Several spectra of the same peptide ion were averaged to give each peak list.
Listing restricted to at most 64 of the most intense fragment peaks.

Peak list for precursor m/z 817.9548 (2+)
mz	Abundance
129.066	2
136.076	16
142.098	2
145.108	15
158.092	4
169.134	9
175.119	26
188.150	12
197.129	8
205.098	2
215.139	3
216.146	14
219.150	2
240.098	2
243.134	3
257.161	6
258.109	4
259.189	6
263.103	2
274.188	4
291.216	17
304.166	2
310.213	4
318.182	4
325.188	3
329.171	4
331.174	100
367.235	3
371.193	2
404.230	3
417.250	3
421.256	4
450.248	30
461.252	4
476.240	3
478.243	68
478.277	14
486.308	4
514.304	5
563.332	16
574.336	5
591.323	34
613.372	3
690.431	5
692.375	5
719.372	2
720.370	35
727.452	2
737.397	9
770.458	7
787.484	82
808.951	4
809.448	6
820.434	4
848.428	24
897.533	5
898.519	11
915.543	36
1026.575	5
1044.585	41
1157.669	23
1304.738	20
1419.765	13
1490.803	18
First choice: [iTRAQ4plex]-ADFLEQPVLGFVR
Est. probability: 99%
Elemental formula: C74[13C]3H119N18[15N]O20; Monoisotopic mass: 1633.8950 Da; Share of listed intensity explained: 81%; Bond coverage: 11 of 12; Stretches of unproven order: V8-L9
Peak annotations:
tag ion 145.108
y_1-NH3+ 158.092
internal-PV-CO 169.134
y_1+ 175.119
a_1+ 188.150
internal-PV 197.129
internal-GF 205.098
internal-LE-CO 215.139
b_1+ 216.146
internal-EQ-H2O 240.098
internal-LE 243.134
y_2-NH3+ 257.161
internal-EQ 258.109
internal-DF 263.103
y_2+ 274.188
internal-GFV 304.166
internal-PVL 310.213
internal-LGF 318.182
internal-QPV 325.188
b_2+ 331.174
internal-PVLG 367.235
internal-LEQ 371.193
y_3-NH3+ 404.230
internal-VLGF 417.250
y_3+ 421.256
a_3+ 450.248
y_4-NH3+ 461.252
b_3+ 478.243
y_4+ 478.277
internal-PVLGF 514.304
a_4+ 563.332
y_5-NH3+ 574.336
b_4+ 591.323
internal-PVLGFV 613.372
y_6+ 690.431
a_5+ 692.375
b_5+ 720.370
y_7-NH3+ 770.458
y_7+ 787.484
prec-H2O++ 808.951
prec-NH3++ 809.448
a_6+ 820.434
b_6+ 848.428
y_8-NH3+ 898.519
y_8+ 915.543
y_11+ 1304.738
y_12+ 1419.765

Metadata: Species sampled: Plasmodium falciparum. Fragmentation was carried out by HCD.